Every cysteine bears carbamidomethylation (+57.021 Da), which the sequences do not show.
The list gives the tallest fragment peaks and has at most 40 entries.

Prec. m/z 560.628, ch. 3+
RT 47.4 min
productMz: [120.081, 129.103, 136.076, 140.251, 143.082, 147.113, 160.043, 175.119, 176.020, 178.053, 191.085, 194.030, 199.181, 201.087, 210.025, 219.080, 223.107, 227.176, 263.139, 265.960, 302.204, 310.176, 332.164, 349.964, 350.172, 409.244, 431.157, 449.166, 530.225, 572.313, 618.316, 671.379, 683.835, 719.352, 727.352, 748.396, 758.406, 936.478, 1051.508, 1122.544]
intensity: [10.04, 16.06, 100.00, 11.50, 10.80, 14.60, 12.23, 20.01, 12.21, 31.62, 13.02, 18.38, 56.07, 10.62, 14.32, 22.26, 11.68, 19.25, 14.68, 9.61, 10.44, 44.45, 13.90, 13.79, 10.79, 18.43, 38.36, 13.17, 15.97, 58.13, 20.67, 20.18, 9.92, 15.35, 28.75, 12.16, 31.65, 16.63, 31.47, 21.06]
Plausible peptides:
  ILSMLADSTSTQEKR (prob. 99%)
Calculated mass: 1678.8560 Da
Bonds covered: 8 of 14
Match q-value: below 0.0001
Source protein: Zinc finger protein 318 (ZNF318, Q5VUA4)
Protein's organism: Homo sapiens
Neutral mass: 1678.862 Da
Residues the ladder does not order: S8-T9, S10-K14
Peaks accounted for: 175.119: y1; 199.181: a2; 227.176: b2; 332.164: int LSM; 618.316: y11 2+; 683.835: y12 2+; 727.352: y13 2+; 748.396: y6; 936.478: y8; 1051.508: y9; 1122.544: y10

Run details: Organism: Homo sapiens. Experimental condition: strain: NB4; material: cells; extract: neutravidin pulldown of biotinylated proteins; method: BioID, label-free DDA, Q Exactive HF-X. The peptides come from proteins digested with trypsin. Fragmentation type: HCD.